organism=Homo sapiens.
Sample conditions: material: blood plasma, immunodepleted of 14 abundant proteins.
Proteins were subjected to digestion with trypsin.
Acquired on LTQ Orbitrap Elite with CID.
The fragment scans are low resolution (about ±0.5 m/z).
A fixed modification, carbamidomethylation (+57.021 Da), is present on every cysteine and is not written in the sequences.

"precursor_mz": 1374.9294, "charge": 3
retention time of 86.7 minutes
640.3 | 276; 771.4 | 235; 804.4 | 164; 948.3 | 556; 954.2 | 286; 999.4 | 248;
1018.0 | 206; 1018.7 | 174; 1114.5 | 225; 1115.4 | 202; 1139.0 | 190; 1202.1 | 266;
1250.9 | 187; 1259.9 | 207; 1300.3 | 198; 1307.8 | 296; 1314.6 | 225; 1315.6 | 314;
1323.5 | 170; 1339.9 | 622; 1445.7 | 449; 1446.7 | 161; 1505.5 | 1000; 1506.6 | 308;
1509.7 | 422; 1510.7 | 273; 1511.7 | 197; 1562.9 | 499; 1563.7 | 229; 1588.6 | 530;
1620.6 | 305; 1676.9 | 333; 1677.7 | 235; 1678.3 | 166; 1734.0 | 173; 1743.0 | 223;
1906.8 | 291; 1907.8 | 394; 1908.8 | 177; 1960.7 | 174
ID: [Gln->pyro-Glu]-QLYDHMIDDSMICAGNLQKPGQDTCQGDSGGPLTCEK
Probability correct: 90%
Modified residues: cyclisation to pyroglutamate on the N-terminus; Calculated mass: 4121.7533 Da; Bonds covered: 14 of 36; From protein: Factor VII-activating protease (HABP2, Q14520); Position in protein: 481-517; Species: Homo sapiens; Precursor neutral mass: 4121.766 Da; Stretches of unproven order: Q1-L2, Y3-H5, S10-I12, A14-N16, L17-Q18, P20-D23, T24-D28, S29-G30, G31-K37
Annotation: b5 (640.3) | b6 (771.4) | y7 (804.4) | y9 (948.3) | y18++ (954.2) | b8 (999.4) | y19++ (1018.0) | b9 (1114.5) | b9 isotope (1115.4) | y21++ (1139.0) | y24++ (1259.9) | y35+++ (1300.3) | b23++ (1307.8) | b11-H2O (1314.6) | b11-NH3 (1315.6) | y25++ (1339.9) | b12 (1445.7) | b12 isotope (1446.7) | y28++ (1505.5) | y14 (1509.7) | y14 isotope (1510.7) | y29++ (1562.9) | b28++ or b13-NH3 (1588.6) | y30++ (1620.6) | y31++ (1676.9) | y18 (1906.8) | y18 isotope (1907.8)